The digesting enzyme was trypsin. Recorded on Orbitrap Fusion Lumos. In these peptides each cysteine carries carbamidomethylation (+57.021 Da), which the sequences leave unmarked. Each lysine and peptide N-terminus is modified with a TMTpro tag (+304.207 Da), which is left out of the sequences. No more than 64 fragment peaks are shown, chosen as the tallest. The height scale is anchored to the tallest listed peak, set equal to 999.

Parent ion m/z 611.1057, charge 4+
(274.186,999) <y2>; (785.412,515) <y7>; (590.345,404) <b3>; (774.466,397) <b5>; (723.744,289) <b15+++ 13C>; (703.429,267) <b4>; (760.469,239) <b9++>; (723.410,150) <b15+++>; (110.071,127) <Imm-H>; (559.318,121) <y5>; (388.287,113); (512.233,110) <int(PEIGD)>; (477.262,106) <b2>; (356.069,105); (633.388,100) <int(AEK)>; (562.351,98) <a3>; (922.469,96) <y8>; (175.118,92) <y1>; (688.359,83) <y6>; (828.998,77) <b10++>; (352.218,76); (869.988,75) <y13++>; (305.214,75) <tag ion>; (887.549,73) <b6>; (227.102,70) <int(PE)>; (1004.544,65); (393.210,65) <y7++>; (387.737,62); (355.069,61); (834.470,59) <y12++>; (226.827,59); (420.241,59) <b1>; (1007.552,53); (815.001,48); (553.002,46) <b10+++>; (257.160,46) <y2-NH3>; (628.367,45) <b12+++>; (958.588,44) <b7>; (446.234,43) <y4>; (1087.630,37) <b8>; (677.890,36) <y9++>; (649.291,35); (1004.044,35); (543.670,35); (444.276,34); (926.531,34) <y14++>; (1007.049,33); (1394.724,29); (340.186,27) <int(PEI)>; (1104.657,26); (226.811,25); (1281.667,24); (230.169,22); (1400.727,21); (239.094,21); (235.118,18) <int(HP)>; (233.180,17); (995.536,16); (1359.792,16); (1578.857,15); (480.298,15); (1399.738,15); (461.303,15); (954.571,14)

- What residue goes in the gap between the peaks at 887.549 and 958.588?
  Subtraction gives 71.039, which matches the residue mass of alanine (A) (71.037).

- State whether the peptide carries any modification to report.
  No, none to report.

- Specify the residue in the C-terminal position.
  The residue is arginine (R).

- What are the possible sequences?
  DGLLAIAEKHPEIGDVR [99%]